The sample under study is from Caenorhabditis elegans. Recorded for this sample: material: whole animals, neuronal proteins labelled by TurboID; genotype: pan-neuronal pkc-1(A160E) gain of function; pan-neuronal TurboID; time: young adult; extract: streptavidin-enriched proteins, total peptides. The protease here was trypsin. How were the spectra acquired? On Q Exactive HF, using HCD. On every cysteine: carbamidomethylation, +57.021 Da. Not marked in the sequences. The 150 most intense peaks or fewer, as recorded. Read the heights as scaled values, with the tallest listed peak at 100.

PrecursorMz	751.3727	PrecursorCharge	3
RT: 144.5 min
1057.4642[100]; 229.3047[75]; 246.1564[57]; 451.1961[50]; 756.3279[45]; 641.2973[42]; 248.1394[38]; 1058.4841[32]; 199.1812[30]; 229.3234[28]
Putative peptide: QFGYLILTTSAGIMDHEEAR
Assignment confidence: 0.60
Observed mass: 2251.096 Da
Ions assigned: 246.1564 [y2], 641.2973 [y5], 756.3279 [y6], 1057.4642 [y9], 248.1394 [a2]